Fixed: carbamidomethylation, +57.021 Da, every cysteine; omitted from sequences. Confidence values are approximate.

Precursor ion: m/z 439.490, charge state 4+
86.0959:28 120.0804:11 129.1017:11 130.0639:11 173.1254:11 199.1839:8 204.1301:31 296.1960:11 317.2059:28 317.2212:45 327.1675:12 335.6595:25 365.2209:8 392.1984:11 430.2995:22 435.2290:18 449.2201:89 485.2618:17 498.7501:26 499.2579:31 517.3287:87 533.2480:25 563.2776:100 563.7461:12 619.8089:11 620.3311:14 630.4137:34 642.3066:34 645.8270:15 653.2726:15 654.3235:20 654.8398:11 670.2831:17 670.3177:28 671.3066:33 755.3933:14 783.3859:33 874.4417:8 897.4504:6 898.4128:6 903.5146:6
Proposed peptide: RDFNHINVELSLLGK (0.99)
Theoretical neutral mass: 1753.9475 Da | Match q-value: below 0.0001 | From protein: Large ribosomal subunit protein uL6 (RPL9, P32969) | Location: 36-50 | Observed mass: 1753.931 Da
Annotation: 563.28 (b9^2), 449.22 (b7^2), 517.33 (y5), 317.22 (y3), 630.41 (y6), 642.31 (a5), 783.39 (b6), 86.10 (imm L/I), 670.32 (b5), 498.75 (b8^2), 335.66 (b5^2), 533.25 (b4), 430.30 (y4), 654.32 (b11-18^2), 435.23 (parent-17^4), 653.27 (b5-17), 755.39 (a6), 120.08 (imm F), 129.10 (y1-18), 392.20 (b6^2), 619.81 (b10^2), 897.45 (b7)

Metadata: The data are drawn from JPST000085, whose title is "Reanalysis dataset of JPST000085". The specimen is from Homo sapiens. The sample: strain: 585A1 induced pluripotent stem cell line; material: cells. The protease here was trypsin. Instrument: TripleTOF 5600.